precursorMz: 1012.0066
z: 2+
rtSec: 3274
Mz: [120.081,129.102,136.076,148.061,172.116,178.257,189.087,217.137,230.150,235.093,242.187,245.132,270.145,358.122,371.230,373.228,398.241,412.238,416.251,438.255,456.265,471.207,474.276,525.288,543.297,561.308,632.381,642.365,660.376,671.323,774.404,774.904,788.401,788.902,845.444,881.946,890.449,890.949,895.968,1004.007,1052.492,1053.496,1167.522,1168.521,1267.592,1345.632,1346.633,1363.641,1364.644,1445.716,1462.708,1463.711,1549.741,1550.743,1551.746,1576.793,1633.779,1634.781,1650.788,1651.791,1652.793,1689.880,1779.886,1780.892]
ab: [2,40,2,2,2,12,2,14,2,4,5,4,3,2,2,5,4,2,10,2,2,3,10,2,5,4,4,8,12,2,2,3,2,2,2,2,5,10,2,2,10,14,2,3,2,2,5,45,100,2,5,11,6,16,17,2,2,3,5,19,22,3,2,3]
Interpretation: none found

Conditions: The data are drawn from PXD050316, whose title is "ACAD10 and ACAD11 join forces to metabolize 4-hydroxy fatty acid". The sample material stems from Homo sapiens. Conditions of this sample: material: cell lysate affinity pull-down; extract: anti-HA pull-down. Enzymatic digestion was performed using Glu-C. Measured on Orbitrap Fusion Lumos (HCD).